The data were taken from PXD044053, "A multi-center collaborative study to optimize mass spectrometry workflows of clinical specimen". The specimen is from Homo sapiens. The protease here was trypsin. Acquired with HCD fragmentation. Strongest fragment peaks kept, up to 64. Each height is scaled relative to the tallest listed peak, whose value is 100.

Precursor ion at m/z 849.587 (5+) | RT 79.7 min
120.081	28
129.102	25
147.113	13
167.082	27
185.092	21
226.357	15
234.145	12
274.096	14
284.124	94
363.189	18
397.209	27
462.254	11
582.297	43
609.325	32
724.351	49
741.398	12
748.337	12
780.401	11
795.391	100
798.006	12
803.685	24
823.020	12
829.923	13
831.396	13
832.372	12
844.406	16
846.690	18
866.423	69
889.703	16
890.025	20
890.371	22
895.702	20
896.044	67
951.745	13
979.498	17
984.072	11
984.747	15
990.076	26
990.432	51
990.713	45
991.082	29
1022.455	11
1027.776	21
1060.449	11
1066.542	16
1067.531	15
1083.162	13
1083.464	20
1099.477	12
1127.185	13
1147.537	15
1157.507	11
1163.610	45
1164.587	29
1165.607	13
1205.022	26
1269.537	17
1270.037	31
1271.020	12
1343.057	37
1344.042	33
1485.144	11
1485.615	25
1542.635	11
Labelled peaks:
| m/z | ion |
|---|---|
| 795.391 | y7 |
| 284.124 | PAD internal |
| 866.423 | y8 |
| 724.351 | y6 |
| 1163.610 | y11 |
| 582.297 | y11^2+ |
| 1343.057 | b22^2+ |
| 609.325 | y5 |
| 120.081 | F immonium |
| 397.209 | PADL internal |
| 990.076 | b25^3+ |
| 129.102 | y1-H2O |
| 1027.776 | b26^3+ |
| 895.702 | b22^3+ |
| 363.189 | y3 |
| 979.498 | y9 |
| 1066.542 | y10 |
| 1147.537 | y31^3+ |
| 951.745 | b24^3+ |
| 147.113 | y1 |
| 234.145 | y2 |
| 780.401 | y15^2+ |
| 462.254 | y4 |
Possible sequences:
1) EC[Carbamidomethyl]C[Carbamidomethyl]EKPLLEKSHC[Carbamidomethyl]IAEVEN[Ammonia-loss]DEMPADLPSLAADFVESK	very low
Precursor neutral mass: 4242.899 Da